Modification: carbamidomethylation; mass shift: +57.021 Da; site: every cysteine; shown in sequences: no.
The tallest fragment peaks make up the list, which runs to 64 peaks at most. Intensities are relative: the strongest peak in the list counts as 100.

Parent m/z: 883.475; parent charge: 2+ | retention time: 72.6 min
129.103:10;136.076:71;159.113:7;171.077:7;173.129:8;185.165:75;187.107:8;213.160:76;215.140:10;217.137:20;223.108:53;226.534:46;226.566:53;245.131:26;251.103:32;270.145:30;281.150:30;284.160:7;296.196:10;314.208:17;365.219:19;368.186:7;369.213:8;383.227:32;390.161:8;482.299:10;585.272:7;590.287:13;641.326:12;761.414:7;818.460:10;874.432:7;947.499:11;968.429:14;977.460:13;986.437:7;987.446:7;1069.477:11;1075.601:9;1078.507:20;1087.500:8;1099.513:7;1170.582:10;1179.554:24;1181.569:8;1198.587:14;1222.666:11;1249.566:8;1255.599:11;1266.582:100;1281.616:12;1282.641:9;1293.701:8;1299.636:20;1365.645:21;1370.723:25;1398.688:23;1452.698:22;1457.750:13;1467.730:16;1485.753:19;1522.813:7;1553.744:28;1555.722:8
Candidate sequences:
1. MIVEAFKESLETGLAK (prob. 0.90)
Monoisotopic mass: 1764.9332 Da
Matched intensity: 10%
Backbone bonds with an ion: 6 of 15
Protein: Phosphotransferase (FOMPIDRAFT_1023050, S8EAM8)
Identified fragments: 129.103 (y1-H2O) | 217.137 (a2) | 245.131 (b2) | 314.208 (y3-NH3) | 761.414 (y14^2) | 818.460 (y8) | 947.499 (y9) | 1075.601 (y10) | 1222.666 (y11) | 1293.701 (y12)

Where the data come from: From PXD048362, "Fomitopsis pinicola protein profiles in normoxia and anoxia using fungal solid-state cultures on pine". Sample species: Fomitopsis pinicola. Protease for the digest: trypsin. What were the spectra measured on? Orbitrap Exploris 480.